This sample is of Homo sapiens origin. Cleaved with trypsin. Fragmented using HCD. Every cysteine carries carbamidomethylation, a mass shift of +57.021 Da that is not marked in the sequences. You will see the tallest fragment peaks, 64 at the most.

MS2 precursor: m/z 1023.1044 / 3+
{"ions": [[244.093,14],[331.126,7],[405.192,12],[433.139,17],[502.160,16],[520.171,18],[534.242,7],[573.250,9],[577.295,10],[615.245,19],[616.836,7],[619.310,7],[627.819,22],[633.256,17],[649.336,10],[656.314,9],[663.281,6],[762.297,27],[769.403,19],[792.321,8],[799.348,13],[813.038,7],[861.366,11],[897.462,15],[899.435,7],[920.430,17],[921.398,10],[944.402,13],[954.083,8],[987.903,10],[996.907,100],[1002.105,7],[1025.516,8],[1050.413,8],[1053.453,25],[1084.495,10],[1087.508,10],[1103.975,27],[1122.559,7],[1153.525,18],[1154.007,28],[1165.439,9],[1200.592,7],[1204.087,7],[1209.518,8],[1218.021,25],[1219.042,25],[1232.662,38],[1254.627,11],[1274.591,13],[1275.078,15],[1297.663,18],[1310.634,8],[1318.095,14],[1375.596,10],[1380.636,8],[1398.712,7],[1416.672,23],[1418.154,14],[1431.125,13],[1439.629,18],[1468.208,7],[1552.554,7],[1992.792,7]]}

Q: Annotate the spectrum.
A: QD internal = 244.09, QDS internal = 331.13, y3 = 405.19, b3 = 433.14, b4-H2O = 502.16, b4 = 520.17, y4 = 534.24, b5-H2O = 615.25, b5 = 633.26, y5 = 663.28, b6 = 762.30, y6 = 792.32, b7 = 861.37, b8-H2O = 944.40, y16-H2O++ = 987.90, y16++ = 996.91, y8 = 1050.41, y17++ = 1053.45, y18++ = 1103.98, y19++ = 1153.53, y9 = 1165.44, y20-NH3++ = 1209.52, y20++ = 1218.02, y22++ = 1318.10, y23++ = 1375.60, y24-NH3++ = 1431.13, y24++ = 1439.63, y12 = 1552.55, y16 = 1992.79

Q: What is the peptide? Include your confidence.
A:
  (ac)-M(ox)QDSLEVTLPSKQEEEDEEEEEEEK (99%)

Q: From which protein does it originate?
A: Transcription cofactor vestigial-like protein 3 (VGLL3, A8MV65), residues 51 to 75.

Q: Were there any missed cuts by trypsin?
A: Number missed: 1, directly after K12.